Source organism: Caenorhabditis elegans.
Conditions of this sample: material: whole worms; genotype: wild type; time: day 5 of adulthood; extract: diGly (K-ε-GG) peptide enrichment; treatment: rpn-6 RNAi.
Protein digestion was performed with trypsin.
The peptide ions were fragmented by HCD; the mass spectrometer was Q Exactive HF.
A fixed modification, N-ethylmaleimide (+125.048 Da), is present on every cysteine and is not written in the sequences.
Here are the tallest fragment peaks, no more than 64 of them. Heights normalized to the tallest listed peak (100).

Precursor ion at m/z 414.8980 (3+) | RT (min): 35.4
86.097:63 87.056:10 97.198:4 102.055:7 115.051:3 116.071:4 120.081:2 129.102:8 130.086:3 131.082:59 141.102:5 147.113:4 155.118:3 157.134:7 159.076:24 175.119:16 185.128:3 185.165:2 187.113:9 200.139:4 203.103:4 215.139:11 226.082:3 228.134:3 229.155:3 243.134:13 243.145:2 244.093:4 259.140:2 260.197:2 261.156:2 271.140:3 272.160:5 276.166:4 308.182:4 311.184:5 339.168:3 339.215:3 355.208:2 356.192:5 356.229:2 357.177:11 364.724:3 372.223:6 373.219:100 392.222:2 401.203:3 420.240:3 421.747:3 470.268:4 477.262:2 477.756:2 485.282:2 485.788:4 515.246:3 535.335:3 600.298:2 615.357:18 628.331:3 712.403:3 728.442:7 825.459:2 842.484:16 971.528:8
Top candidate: SAIENLK[+114.0429]PTR [near certain, 99%]
Mods: a diglycine remnant of ubiquitin on K7 | Calculated mass: 1241.6728 Da | Precursor error: -0.5 ppm | Matched intensity: 83% | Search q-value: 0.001 | Cleavage: one end was not made by the enzyme
Fragment assignments: 86.10 -> L/I immonium | 87.06 -> N immonium | 102.06 -> E immonium | 131.08 -> a2 | 157.13 -> internal-AI-28 | 159.08 -> b2 | 175.12 -> y1 | 185.13 -> internal-AI | 187.11 -> y3^2 | 200.14 -> internal-NL-28 | 215.14 -> internal-IE-28 | 226.08 -> internal-EN-18 | 228.13 -> internal-NL | 243.13 -> internal-IE | 244.09 -> internal-EN | 259.14 -> y2-17 | 272.16 -> b3 | 276.17 -> y2 | 308.18 -> y4^2 | 339.17 -> internal-IEN-18 | 355.21 -> y3-18 | 356.19 -> y3-17 | 356.23 -> internal-LK[+114.0429] | 357.18 -> internal-IEN | 364.72 -> y5^2 | 373.22 -> y3 | 401.20 -> b4 | 421.75 -> y6^2 | 477.26 -> y7-18^2 | 477.76 -> y7-17^2 | 515.25 -> b5 | 615.36 -> y4 | 628.33 -> b6 | 728.44 -> y5 | 825.46 -> y6-17 | 842.48 -> y6 | 971.53 -> y7